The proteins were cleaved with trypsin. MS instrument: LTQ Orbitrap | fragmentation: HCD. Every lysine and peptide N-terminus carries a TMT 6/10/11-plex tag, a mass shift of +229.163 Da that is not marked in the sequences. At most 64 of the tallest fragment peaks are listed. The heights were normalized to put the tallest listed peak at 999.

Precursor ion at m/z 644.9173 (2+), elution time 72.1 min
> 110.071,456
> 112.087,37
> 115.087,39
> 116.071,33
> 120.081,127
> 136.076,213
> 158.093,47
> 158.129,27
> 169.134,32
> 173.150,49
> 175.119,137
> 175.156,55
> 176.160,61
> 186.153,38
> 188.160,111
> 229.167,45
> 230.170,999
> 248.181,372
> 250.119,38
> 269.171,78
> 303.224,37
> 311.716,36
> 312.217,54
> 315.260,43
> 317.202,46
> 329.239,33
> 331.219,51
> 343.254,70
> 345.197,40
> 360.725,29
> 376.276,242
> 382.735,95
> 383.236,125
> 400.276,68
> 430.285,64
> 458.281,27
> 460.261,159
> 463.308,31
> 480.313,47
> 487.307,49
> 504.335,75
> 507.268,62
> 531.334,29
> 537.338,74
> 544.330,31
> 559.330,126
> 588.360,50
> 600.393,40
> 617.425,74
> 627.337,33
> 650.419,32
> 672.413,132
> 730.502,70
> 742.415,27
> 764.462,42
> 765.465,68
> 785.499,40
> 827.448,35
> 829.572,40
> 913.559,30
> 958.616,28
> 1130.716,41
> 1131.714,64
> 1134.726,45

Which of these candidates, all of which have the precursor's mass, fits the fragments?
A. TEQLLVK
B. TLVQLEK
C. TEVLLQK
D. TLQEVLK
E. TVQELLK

(C)

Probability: 0.99
Annotated peaks:
* 376.276 = y1
* 504.335 = y2
* 617.425 = y3
* 730.502 = y4
* 829.572 = y5
* 958.616 = y6
* 331.219 = b1
* 460.261 = b2
* 559.330 = b3
* 672.413 = b4
* 785.499 = b5
* 913.559 = b6
* 487.307 = y2-NH3
* 600.393 = y3-NH3
* 303.224 = a1
* 531.334 = a3
* 230.170 = tag ion